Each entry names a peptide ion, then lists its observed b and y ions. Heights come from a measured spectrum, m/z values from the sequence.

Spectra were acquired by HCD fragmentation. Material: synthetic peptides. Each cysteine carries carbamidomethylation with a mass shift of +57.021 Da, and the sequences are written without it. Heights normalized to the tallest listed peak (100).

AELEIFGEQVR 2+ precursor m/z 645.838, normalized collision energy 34
175.119 12 y1
201.087 56 b2
274.187 4 y2
314.171 27 b3
368.193 3 y6(2+)
402.246 10 y3
424.735 1 y7(2+)
443.214 22 b4
531.289 6 y4
556.298 2 b5
588.310 55 y5
735.378 100 y6
848.462 55 y7
977.505 34 y8
1090.589 15 y9
1219.632 1 y10

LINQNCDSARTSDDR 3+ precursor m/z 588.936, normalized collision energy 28
175.119 2 y1
227.175 10 b2
290.146 11 y2
341.218 2 b3
375.180 1 y6(2+)
405.173 1 y3
410.699 1 y7(2+)
454.215 4 y8(2+)
469.277 1 b4
492.205 1 y4
511.729 2 y9(2+)
591.744 4 y10(2+)
593.253 1 y5
648.765 15 y11(2+)
712.795 12 y12(2+)
738.331 1 b13(2+)
743.350 1 b6
769.816 100 y13(2+)
826.358 6 y14(2+)
907.423 1 y8

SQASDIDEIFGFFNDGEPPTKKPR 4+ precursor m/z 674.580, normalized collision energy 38
175.119 9 y1
200.637 2 y3(2+)
216.098 7 b2
272.172 25 y2
287.135 4 b3
315.208 2 y5(2+)
363.735 9 y6(2+)
374.167 3 b4
400.267 14 y3
412.261 66 y7(2+)
489.194 8 b5
505.293 13 y9(2+)
528.362 3 y4
562.807 9 y10(2+)
602.278 5 b6
619.828 18 y11(2+)
629.409 4 y5
693.362 20 y12(2+)
717.305 7 b7
726.462 19 y6
766.896 7 y13(2+)
795.407 26 y14(2+)
823.515 100 y7
846.348 15 b8
868.941 16 y15(2+)
925.483 2 y16(2+)
952.557 3 y8
959.432 6 b9
1009.579 17 y9
1124.606 8 y10
1238.649 8 y11
1385.717 3 y12

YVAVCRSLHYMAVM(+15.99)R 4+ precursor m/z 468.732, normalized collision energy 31
175.119 20 y1
263.139 18 b2
322.154 2 y2
393.685 3 y6(2+)
421.223 8 y3
427.218 2 y10(3+)
475.250 2 b8(2+)
480.562 3 y11(3+)
492.260 41 y4
513.584 11 y12(3+)
537.263 100 y13(3+)
543.779 14 b9(2+)
570.286 37 y14(3+)
623.300 40 y5
625.311 7 b10(2+)
640.324 2 y10(2+)
720.339 14 y11(2+)
769.873 10 y12(2+)
786.364 24 y6
805.392 8 y13(2+)
949.492 5 b8

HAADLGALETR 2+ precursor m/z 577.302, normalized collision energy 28
175.119 4 y1
209.103 81 b2
276.167 21 y2
280.140 8 b3
395.167 17 b4
405.209 2 y3
508.251 10 b5
518.293 3 y4
565.273 2 b6
589.330 4 y5
636.310 4 b7
646.352 25 y6
749.394 4 b8
759.436 29 y7
874.463 23 y8
878.437 13 b9
945.500 100 y9
1016.537 57 y10

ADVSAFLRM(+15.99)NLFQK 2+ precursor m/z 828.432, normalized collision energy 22
147.113 10 y1
275.171 17 y2
422.240 14 y3
444.209 3 b5
535.324 4 y4
561.274 5 b10(2+)
591.277 6 b6
617.816 6 b11(2+)
642.350 6 y10(2+)
685.866 6 y11(2+)
691.350 9 b12(2+)
735.400 100 y12(2+)
755.380 14 b13(2+)
860.462 4 b8
952.503 4 y7
1007.498 3 b9
1065.587 4 y8
1212.656 3 y9
1234.625 14 b11
1381.693 20 b12
1509.752 10 b13

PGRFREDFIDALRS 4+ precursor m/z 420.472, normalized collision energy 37
106.050 1 y1
155.081 1 b2
223.640 1 y4(2+)
262.151 5 y2
286.812 10 b7(3+)
307.680 2 b5(2+)
311.183 1 b3
372.201 3 b6(2+)
375.235 10 y3
411.229 1 y7(2+)
429.714 100 b7(2+)
446.272 14 y4
503.249 9 b8(2+)
559.791 1 b9(2+)
561.299 16 y5
617.304 3 b10(2+)
674.383 1 y6

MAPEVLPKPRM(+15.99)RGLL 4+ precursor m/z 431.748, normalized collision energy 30
132.102 12 y1
203.085 21 b2
361.887 5 y9(3+)
381.226 16 y6(2+)
429.180 2 b4
429.753 7 y7(2+)
475.618 2 y12(3+)
493.800 3 y8(2+)
507.969 100 y13(3+)
528.249 4 b5
531.648 6 y14(3+)
542.326 68 y9(2+)
598.868 23 y10(2+)
648.403 55 y11(2+)
712.924 45 y12(2+)
761.445 4 y6
761.450 4 y13(2+)